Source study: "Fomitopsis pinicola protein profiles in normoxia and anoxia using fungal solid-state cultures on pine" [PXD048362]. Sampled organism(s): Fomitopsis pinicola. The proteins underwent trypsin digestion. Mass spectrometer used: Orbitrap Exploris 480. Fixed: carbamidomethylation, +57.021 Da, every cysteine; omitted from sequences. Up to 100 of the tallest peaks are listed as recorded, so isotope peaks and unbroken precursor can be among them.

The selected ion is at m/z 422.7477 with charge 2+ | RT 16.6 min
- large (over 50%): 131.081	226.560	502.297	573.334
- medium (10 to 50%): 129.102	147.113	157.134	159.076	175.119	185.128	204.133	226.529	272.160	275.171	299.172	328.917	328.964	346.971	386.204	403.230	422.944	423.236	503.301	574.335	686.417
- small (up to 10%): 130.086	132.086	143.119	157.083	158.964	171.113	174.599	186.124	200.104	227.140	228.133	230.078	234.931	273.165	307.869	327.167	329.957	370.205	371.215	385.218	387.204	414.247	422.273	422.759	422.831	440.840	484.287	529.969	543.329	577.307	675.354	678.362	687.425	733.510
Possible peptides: {"SAIAVQAGK": "very strong"}
Modifications: none
Formula: C36H65N11O12
Monoisotopic mass: 843.4814 Da
Matched intensity: 68%
Bonds covered: 7 of 8
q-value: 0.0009
Observed mass: 843.481 Da
Residues the ladder does not order: S1-A2
Interpreted peaks:
* 129.102 = y1-H2O+
* 130.086 = y1-NH3+
* 131.081 = a2+
* 132.086 = a2+ isotope
* 143.119 = int. AV-CO
* 147.113 = y1+
* 157.134 = int. AI-CO
* 159.076 = b2+
* 171.113 = int. AV
* 185.128 = int. AI
* 186.124 = y2-H2O+
* 200.104 = int. QA
* 204.133 = y2+
* 228.133 = int. VQ
* 272.160 = b3+
* 273.165 = b3+ isotope
* 275.171 = y3+
* 299.172 = int. AVQ
* 370.205 = int. AVQA
* 385.218 = y4-H2O+
* 386.204 = y4-NH3+
* 403.230 = y4+
* 502.297 = y5+
* 503.301 = y5+ isotope
* 573.334 = y6+
* 574.335 = y6+ isotope
* 686.417 = y7+
* 687.425 = y7+ isotope